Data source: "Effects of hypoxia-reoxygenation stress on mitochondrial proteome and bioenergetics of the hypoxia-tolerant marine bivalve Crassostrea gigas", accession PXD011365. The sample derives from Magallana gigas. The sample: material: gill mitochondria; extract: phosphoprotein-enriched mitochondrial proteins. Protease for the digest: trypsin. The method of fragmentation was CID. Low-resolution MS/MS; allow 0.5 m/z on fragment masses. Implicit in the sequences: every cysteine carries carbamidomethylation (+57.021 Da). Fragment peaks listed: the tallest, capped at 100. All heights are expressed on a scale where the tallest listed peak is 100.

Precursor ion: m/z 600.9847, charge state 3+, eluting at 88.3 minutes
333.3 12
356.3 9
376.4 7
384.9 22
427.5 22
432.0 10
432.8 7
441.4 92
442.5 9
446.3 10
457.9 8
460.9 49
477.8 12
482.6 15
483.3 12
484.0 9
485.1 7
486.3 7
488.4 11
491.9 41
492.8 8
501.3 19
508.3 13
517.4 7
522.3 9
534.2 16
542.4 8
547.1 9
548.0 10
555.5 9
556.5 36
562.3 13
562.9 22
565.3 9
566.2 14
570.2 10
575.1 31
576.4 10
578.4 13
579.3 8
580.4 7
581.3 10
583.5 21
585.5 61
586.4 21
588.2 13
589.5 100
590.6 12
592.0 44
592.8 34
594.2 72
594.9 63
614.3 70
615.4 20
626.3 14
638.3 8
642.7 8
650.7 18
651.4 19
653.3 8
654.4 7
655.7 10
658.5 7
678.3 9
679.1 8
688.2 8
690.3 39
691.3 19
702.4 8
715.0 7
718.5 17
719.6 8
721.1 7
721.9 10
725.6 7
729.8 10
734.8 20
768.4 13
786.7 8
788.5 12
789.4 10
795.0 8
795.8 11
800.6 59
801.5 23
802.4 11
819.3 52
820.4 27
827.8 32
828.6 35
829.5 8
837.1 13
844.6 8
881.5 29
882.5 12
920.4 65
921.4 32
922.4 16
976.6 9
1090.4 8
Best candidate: KKEDIPGLTEDELWK
Confidence: 99%
Error: +1.0 ppm | Matched intensity: 42% | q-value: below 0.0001
Peak annotations: {"441.4": "b8++", "594.2": "y10++", "614.3": "b5", "920.4": "y7", "819.3": "y6", "460.9": "y7++", "491.9": "b9++", "690.3": "y5", "556.5": "b10++", "827.8": "b14++", "921.4": "y7 isotope", "575.1": "y4", "881.5": "b8", "820.4": "y6 isotope", "384.9": "b7++", "615.4": "b5 isotope", "734.8": "b13++", "691.3": "y5 isotope", "768.4": "b7", "837.1": "y14++", "882.5": "b8 isotope", "446.3": "y3", "678.3": "b12++", "356.3": "b6++", "1090.4": "y9", "517.4": "y8++"}